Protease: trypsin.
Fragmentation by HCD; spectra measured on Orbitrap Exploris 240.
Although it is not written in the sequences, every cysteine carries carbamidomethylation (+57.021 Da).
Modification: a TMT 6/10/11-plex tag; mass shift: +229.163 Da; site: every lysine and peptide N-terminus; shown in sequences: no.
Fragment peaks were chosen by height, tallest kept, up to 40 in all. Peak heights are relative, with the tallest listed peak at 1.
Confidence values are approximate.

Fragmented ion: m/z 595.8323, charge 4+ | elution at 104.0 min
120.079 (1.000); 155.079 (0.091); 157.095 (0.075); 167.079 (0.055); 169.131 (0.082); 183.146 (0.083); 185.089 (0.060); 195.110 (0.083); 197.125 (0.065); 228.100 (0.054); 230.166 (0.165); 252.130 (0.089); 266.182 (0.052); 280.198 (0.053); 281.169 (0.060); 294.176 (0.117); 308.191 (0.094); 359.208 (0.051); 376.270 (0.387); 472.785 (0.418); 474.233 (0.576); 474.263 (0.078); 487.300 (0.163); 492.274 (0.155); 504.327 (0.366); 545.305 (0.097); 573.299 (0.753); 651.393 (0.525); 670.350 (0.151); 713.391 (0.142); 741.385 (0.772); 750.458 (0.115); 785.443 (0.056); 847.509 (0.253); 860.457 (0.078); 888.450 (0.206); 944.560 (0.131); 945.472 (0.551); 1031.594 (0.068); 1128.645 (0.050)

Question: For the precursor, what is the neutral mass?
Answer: It comes to 2379.300 Da, via (m/z − 1.00728) × 4.

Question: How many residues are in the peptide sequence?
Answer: Its length is 18 residues.

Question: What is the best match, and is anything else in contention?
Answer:
1. EDVPAFGPPLPSPPVFQK 99%

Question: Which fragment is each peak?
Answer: 120.079 is immonium F; 155.079 is int GP; 157.095 is int PS-CO; 167.079 is int PS-H2O; 169.131 is int VP-CO; 185.089 is int PS; 195.110 is int PP; 197.125 is int VP; 230.166 is cleaved tag; 252.130 is int GPP; 294.176 is int PPV; 308.191 is int PPL; 359.208 is b1; 376.270 is y1; 472.785 is y6++; 474.233 is b2; 487.300 is y2-NH3; 492.274 is int PPLPS; 504.327 is y2; 545.305 is a3; 573.299 is b3; 651.393 is y3; 670.350 is b4; 713.391 is a5; 741.385 is b5; 750.458 is y4; 847.509 is y5; 860.457 is a6; 888.450 is b6; 944.560 is y6; 945.472 is b7; 1031.594 is y7; 1128.645 is y8